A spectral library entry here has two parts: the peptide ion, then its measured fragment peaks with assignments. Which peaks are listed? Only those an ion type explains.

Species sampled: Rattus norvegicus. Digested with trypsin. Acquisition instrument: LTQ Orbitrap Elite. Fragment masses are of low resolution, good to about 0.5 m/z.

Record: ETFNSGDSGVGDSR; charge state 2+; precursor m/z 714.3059
245.2[0.256] <y2-17>
262.2[0.890] <y2>
416.2[0.428] <y4-18 or y9-18^2>
434.2[0.936] <y4>
474.3[1.000] <b4-18>
533.6[0.240] <y5>
551.3[0.445] <a5>
561.3[0.590] <b5-18>
636.2[0.308] <b6>
677.6[0.486] <y7>
792.5[0.428] <y8>
838.4[0.217] <b8>
849.4[0.244] <y9>
936.6[0.531] <y10>
937.5[0.242] <y10 isotope>
976.5[0.383] <b10-18>
994.4[0.327] <b10>
1051.7[0.256] <b11>
Confidence in the match: near certain, 99%